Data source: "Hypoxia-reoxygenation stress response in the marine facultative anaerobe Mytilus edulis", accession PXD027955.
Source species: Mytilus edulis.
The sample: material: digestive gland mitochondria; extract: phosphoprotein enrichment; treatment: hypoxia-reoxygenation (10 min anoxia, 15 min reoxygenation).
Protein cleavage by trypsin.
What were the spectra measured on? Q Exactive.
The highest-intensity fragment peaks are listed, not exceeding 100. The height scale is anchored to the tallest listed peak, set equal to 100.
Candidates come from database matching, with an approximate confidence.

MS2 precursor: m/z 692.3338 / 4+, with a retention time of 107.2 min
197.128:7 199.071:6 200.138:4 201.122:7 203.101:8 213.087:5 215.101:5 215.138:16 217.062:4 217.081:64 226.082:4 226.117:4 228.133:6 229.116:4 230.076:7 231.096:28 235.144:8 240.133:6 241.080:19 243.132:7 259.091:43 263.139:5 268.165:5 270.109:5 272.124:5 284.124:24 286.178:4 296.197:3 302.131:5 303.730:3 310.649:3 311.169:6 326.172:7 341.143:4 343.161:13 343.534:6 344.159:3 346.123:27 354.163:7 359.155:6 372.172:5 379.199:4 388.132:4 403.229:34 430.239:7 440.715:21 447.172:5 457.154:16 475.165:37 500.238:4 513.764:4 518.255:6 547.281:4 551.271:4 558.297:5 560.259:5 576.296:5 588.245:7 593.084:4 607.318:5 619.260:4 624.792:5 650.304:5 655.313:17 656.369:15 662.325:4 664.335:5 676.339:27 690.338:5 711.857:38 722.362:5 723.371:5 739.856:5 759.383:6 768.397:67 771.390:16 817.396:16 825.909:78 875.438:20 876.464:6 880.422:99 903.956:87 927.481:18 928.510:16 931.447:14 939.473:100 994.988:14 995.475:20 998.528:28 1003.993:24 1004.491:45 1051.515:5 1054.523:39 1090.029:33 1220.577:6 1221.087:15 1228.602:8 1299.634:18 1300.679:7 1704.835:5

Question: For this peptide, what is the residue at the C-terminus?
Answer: Arginine [R].

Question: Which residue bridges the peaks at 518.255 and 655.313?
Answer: Delta = 137.058; match: histidine (H) (residue mass 137.059).

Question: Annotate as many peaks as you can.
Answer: y3 (403.23); y4 (518.26); y5 (655.31); y7 (880.42); y7^2 (440.72); y11^2 (676.34); y12^2 (711.86); y13^2 (768.40); y14^2 (825.91); y15^2 (875.44); y16^2 (903.96); y17^2 (939.47); y18^2 (1003.99); y19^2 (1054.52); y20^2 (1090.03); b2 (217.08); b3 (346.12); b4 (475.17); b5 (588.25); y14-NH3^2 (817.40); y18-H2O^2 (994.99); y18-NH3^2 (995.48); b2-H2O (199.07); b4-H2O (457.15); a4 (447.17); internal-SL (201.12); internal-TE-CO (203.10); internal-DP (213.09); internal-VD (215.10); internal-EI-CO (215.14); internal-PQ (226.12); internal-AGV (228.13); internal-DL (229.12); internal-TE (231.10); internal-EE-H2O (241.08); internal-EI (243.13); internal-EE (259.09); internal-GVD (272.12); internal-ATE-H2O (284.12); internal-ATE (302.13); internal-DPQ (341.14); internal-AGVD (343.16); internal-EEI-H2O (354.16); internal-TEAG (359.16); internal-EEI (372.17); internal-EEE (388.13); y18^2+i (1004.49)

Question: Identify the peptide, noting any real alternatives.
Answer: SEEEIATEAGVDLASLRDPQHDLDR [near certain, 99%]

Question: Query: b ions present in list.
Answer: b2, b3, b4 and b5.

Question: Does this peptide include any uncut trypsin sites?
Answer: After R17; 1 in total.

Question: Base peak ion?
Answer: Ion: y17^2. m/z: 939.473. Corresponds to the last 17 residues (AGVDLASLRDPQHDLDR), charge 2+.